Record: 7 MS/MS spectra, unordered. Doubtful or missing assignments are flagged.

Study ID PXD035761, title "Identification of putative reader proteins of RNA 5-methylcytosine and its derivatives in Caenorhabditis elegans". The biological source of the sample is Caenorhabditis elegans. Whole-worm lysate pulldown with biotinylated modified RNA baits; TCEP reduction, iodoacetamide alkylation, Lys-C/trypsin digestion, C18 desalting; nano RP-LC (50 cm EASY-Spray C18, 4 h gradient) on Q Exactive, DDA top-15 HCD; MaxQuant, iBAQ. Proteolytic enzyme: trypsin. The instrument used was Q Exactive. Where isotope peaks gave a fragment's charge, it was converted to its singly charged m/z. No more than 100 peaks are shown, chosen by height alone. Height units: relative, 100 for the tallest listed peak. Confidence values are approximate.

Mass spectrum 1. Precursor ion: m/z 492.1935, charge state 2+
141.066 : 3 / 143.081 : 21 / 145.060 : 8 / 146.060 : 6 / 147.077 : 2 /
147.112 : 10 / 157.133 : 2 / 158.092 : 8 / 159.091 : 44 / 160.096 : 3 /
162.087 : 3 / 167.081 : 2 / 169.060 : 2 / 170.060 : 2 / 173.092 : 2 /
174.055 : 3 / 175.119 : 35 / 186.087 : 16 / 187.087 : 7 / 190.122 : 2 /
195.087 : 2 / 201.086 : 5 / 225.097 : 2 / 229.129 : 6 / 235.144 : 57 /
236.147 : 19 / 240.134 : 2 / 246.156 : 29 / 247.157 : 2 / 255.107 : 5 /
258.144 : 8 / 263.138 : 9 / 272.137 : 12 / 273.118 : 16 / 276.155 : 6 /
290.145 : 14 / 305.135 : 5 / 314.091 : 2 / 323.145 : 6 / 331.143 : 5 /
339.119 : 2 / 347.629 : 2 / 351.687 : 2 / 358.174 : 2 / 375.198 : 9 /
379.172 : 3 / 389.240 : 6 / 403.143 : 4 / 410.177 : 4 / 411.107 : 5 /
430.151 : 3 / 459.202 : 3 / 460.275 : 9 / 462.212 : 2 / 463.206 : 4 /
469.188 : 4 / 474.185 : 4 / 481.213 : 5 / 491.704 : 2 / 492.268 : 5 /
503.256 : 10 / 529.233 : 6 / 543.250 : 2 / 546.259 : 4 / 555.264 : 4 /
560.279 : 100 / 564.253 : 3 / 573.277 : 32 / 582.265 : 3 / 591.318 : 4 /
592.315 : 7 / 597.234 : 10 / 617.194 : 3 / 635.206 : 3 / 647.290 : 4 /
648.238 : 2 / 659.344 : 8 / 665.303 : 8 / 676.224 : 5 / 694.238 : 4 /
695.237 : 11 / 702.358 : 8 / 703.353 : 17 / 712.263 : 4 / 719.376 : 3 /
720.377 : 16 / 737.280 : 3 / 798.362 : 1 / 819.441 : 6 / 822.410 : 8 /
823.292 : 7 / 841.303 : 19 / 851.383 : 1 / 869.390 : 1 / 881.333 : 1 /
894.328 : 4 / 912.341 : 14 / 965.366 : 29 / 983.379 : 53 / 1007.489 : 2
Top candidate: AAEDPWDR, carrying an aluminium ion in place of three protons (+23.958 Da) at an undetermined site
Confidence in the match: very likely, 90%
Ions assigned: 143.081 = b2, 158.092 = y1-NH3, 159.091 = imm(W), 160.096 = imm(W) iso1, 175.119 = y1, 272.137 = y2-H2O, 273.118 = y2-NH3, 290.145 = y2, 347.629 = y5-H2O++, 411.107 = b4, 459.202 = y3-NH3, 555.264 = y4-H2O, 573.277 = y4, 676.224 = b6-H2O, 694.238 = b6, 695.237 = y5-NH3, 712.263 = y5, 823.292 = y6-H2O, 841.303 = y6, 894.328 = y7-H2O, 912.341 = y7, 983.379 = precursor

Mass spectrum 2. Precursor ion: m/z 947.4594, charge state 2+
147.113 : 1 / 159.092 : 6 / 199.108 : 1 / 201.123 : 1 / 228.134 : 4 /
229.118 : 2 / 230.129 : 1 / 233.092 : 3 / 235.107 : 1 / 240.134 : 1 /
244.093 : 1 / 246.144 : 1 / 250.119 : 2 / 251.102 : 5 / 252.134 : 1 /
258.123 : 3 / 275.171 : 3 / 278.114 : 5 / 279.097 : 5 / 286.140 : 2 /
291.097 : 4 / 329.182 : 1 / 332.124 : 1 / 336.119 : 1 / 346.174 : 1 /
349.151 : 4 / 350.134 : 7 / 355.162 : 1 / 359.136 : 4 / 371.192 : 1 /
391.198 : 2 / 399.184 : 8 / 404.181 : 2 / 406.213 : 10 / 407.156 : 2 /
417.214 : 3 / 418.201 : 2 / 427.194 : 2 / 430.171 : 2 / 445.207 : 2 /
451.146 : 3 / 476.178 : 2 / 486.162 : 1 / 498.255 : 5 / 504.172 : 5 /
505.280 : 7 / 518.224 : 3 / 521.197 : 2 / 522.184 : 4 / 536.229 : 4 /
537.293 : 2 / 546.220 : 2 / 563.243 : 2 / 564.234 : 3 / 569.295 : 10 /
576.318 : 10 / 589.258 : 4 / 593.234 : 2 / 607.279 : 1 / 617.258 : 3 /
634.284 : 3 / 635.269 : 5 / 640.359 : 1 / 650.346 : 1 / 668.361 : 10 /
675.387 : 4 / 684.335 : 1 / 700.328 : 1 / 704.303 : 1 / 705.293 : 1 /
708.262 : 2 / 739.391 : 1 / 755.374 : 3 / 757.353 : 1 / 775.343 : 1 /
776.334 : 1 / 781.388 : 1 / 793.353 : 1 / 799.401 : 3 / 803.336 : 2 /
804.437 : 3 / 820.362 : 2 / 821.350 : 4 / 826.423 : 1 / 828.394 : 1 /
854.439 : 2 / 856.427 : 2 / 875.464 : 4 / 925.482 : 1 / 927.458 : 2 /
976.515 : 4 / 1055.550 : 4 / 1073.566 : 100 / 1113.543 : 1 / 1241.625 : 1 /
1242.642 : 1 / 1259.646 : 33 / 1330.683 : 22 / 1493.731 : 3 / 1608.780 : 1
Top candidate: GDIN[Deamidated]YAWPTAEVAVMGAK
Confidence in the match: near certain, 98%
Ions assigned: 147.113 = y1, 159.092 = imm(W), 199.108 = int PT, 201.123 = y2-NH3, 229.118 = int DI, 230.129 = int AW-CO, 235.107 = int YA, 251.102 = int N[Deamidated]Y-CO, 258.123 = int AW, 275.171 = y3, 279.097 = int N[Deamidated]Y, 286.140 = b3, 350.134 = int N[Deamidated]YA, 371.192 = int AEVA, 406.213 = y4, 498.255 = int PTAEV, 505.280 = y5, 537.293 = y11++, 546.220 = b5-H2O, 564.234 = b5, 569.295 = int PTAEVA, 576.318 = y6, 617.258 = b6-H2O, 635.269 = b6, 675.387 = y7, 793.353 = a7, 803.336 = b7-H2O, 804.437 = y8, 821.350 = b7, 875.464 = y9, 976.515 = y10, 1055.550 = y11-H2O, 1073.566 = y11, 1241.625 = y12-H2O, 1259.646 = y12, 1330.683 = y13, 1608.780 = y15

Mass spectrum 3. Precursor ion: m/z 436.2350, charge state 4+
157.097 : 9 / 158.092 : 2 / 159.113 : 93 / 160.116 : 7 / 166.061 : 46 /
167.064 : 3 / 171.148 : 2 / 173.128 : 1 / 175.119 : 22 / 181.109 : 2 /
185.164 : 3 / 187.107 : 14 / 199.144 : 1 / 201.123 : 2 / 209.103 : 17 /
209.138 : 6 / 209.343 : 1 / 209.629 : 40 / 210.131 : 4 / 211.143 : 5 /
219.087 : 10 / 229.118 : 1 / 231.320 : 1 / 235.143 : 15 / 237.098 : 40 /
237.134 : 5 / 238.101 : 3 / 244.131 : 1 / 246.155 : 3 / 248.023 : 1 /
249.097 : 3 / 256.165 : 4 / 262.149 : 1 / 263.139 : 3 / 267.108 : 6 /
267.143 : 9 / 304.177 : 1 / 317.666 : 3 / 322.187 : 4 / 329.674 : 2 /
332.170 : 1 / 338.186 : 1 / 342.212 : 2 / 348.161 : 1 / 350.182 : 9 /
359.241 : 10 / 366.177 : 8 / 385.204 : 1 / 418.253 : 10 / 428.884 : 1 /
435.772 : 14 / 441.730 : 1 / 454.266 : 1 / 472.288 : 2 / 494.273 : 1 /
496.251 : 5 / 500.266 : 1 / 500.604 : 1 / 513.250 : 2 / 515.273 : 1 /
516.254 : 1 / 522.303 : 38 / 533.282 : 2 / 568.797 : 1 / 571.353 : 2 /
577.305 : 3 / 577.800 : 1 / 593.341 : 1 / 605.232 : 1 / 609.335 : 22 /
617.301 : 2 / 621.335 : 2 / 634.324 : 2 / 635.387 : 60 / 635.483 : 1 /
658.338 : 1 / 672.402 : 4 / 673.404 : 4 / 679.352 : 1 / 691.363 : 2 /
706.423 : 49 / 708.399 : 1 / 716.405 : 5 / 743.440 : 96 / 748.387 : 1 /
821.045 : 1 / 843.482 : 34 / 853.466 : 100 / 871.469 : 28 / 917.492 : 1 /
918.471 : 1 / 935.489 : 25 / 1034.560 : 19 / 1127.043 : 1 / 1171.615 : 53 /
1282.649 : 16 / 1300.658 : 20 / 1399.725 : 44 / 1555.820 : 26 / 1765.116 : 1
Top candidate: SVGVVEHVTSLTN[Deamidated]SRR
Confidence in the match: near certain, 99%
Ions assigned: 158.092 = y1-NH3, 159.113 = a2, 160.116 = a2 iso1, 175.119 = y1, 187.107 = b2, 209.629 = y3++, 210.131 = y3++ iso1, 244.131 = b3, 256.165 = int VGV, 267.143 = y4++, 317.666 = y5++, 366.177 = int VEH, 418.253 = y3, 500.266 = y13+++, 500.604 = y13+++ iso1, 516.254 = y4-NH3, 533.282 = y4, 577.305 = y10-H2O++, 617.301 = y5-NH3, 634.324 = y5, 691.363 = y12-H2O++, 935.489 = y8, 1034.560 = y9, 1171.615 = y10, 1282.649 = y11-H2O, 1300.658 = y11, 1399.725 = y12, 1555.820 = y14

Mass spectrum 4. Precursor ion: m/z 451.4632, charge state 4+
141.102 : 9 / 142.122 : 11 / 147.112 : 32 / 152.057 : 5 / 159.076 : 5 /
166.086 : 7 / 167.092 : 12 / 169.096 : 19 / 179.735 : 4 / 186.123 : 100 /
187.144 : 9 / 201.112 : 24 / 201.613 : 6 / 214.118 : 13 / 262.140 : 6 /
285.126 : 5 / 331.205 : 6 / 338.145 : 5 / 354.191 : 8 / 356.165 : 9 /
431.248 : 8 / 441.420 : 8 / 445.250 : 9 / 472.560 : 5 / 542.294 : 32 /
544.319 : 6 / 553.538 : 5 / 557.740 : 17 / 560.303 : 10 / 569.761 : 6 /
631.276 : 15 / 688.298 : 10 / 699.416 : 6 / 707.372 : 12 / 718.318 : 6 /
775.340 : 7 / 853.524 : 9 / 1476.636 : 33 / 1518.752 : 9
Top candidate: NVLTNFH[Carbamidomethyl]AMSMTHDK
Confidence in the match: toss-up, 40%
Competing matches: NVLTNFHAMSMTH[Carbamidomethyl]DK (long shot, 25%)
Positional isomers that this scan does not fully resolve.
Ions assigned for the first candidate: 147.112 = y1, 186.123 = a2, 214.118 = b2, 262.140 = y2, 542.294 = b5, 557.740 = y9++, 631.276 = y5, 688.298 = y11++, 718.318 = y6, 1476.636 = y12

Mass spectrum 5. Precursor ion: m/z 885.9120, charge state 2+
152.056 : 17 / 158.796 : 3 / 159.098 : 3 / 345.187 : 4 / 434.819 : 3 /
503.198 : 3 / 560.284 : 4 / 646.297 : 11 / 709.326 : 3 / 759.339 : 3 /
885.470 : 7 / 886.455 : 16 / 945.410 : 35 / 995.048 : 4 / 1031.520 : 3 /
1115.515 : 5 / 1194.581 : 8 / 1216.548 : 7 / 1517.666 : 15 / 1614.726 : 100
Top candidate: VGPP[Oxidation]GMTGLP[Oxidation]GEP[Oxidation]GMP[Oxidation]GR
Confidence in the match: long shot, 15%
Competing matches: VGPPGM[Oxidation]TGLP[Oxidation]GEP[Oxidation]GMP[Oxidation]GR (long shot, 10%); VGPP[Oxidation]GMTGLP[Oxidation]GEPGM[Oxidation]P[Oxidation]GR (long shot, 10%); VGPPGM[Oxidation]TGLP[Oxidation]GEPGM[Oxidation]P[Oxidation]GR (long shot, 5%)
Positional isomers that this scan does not fully resolve.
Ions assigned for the first candidate: 345.187 = y3, 646.297 = y6, 759.339 = y15++, 945.410 = y9, 1115.515 = y11, 1517.666 = y15, 1614.726 = y16

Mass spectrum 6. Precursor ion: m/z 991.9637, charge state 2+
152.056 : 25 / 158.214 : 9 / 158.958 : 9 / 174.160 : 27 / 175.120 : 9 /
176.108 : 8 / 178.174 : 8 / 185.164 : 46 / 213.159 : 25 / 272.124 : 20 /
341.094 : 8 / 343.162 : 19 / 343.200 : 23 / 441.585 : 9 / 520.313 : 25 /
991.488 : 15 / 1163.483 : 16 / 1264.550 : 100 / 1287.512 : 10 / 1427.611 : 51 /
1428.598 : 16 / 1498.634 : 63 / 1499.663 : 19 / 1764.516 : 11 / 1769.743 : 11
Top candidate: IVGDVAYTC[Carbamidomethyl]ENAGYFFR selected as M+1
Confidence in the match: very likely, 90%
Ions assigned: 175.120 = y1, 185.164 = a2, 213.159 = b2, 272.124 = int VGD, 343.162 = int GDVA, 1163.483 = y9, 1264.550 = y10, 1427.611 = y11, 1498.634 = y12, 1769.743 = y15

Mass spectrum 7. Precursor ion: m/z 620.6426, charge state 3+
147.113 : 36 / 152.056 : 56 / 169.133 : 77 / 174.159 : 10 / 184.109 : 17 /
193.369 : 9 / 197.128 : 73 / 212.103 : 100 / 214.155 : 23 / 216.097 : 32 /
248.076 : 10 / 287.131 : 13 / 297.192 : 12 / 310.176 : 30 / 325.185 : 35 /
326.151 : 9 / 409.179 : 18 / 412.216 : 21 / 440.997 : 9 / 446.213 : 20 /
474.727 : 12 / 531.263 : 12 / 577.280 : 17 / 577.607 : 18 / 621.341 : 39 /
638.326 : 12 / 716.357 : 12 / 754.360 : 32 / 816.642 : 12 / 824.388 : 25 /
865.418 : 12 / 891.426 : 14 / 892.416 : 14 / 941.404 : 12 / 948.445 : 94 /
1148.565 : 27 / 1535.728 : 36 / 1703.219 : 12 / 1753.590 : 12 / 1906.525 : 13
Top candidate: [Delta:H(2)C(2)]-LGQSQATSLGHDVETYK
Confidence in the match: very likely, 90%
Ions assigned: 147.113 = y1, 169.133 = a2, 197.128 = b2, 216.097 = int QS, 297.192 = a3, 310.176 = y2, 325.185 = b3, 412.216 = b4, 446.213 = y7++, 474.727 = y8++, 531.263 = y9++, 716.357 = b14-H2O++, 754.360 = y6, 891.426 = y7, 948.445 = y8, 1148.565 = y10, 1535.728 = y14